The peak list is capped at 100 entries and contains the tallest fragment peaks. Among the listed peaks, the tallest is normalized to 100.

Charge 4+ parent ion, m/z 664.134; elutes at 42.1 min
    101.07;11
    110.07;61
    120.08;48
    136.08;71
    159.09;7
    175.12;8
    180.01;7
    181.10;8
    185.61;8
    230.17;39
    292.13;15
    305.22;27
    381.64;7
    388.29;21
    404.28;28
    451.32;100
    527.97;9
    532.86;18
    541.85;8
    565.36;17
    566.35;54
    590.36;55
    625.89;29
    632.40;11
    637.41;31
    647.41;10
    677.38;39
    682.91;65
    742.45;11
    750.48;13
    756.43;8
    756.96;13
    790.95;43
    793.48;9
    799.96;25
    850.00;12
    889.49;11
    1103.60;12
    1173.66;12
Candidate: [TMTpro]-VLDK[TMTpro]DANFSVYQVDK[TMTpro] - 99%
Elemental formula: C102[13C]21H196N22[15N]6O35 | Calculated monoisotopic mass: 2652.4945 Da | Bonds covered: 11 of 14 | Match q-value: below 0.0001 | Protein match: PH and SEC7 domain-containing protein 3 (Psd3, Q2PFD7) | Organism: Mus musculus | Observed mass: 2652.507 Da | Order not fixed by the main ion series: L2-D3, V10-Y11, Q12-V13
Peak identities: 101.07: immonium Q | 120.08: immonium F | 136.08: immonium Y | 292.13: int. YQ | 305.22: intact tag | 404.28: b1 | 451.32: y1 | 532.86: b4++ | 566.35: y2 | 590.36: b5++ | 625.89: b6++ | 632.40: b3 | 647.41: y3-H2O | 682.91: b7++ | 756.43: b8++ | 790.95: b9-H2O++ | 793.48: y4 | 799.96: b9++

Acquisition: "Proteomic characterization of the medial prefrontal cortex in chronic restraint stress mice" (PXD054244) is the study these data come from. Material from Mus musculus was analysed. Experimental condition: material: medial prefrontal cortex. The enzyme used for digestion was trypsin. These spectra were measured on Orbitrap Fusion Lumos.